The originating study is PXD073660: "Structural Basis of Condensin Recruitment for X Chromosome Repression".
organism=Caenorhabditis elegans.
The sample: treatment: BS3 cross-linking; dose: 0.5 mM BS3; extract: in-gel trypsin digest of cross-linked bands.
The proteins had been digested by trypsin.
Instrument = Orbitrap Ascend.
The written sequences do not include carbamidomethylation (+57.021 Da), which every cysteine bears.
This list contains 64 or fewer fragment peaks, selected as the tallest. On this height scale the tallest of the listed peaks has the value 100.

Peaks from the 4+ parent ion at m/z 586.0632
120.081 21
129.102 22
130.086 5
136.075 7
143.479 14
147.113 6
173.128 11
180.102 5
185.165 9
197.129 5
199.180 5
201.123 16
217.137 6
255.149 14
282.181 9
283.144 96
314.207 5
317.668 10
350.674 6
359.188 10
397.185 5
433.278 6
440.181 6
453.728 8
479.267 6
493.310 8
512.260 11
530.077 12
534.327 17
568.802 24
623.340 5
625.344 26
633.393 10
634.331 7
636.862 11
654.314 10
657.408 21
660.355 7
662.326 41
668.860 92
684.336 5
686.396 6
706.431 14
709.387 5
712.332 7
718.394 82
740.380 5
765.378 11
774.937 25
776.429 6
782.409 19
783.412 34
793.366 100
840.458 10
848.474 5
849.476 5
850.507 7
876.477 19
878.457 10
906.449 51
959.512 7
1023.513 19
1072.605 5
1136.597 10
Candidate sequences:
  GVRDYAMIVSLLM[+15.9949]NEVTSAKK [0.99]
Calculated monoisotopic mass: 2340.2181 Da; Backbone bonds with an ion: 12 of 20; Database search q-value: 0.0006; Source protein: Chromosome condensation protein dpy-27 (dpy-27, P48996); Location: 1143-1163; Species: Caenorhabditis elegans; Order not shown by the fragments: G1-A6, N14-E15, S18-K20
Annotated peaks: 147.113 y(1), 433.278 y(4), 534.327 y(5), 633.393 y(6), 876.477 y(8), 1023.513 y(9), 512.260 y(9)++, 1136.597 y(10), 568.802 y(10)++, 625.344 y(11)++, 668.860 y(12)++, 718.394 y(13)++, 479.267 y(13)+++, 774.937 y(14)++, 840.458 y(15)++, 662.326 b(6), 793.366 b(7), 397.185 b(7)++, 906.449 b(8), 453.728 b(8)++, 130.086 y(1)-NH3, 959.512 y(9)-CH4SO, 1072.605 y(10)-CH4SO, 636.862 y(12)-CH4SO++, 686.396 y(13)-CH4SO++, 709.387 y(13)-H2O++, 129.102 a(2), 634.331 a(6), 878.457 a(8), 173.128 int SL-CO, 201.123 int SL, 314.207 int SLL, 136.075 imm(Y)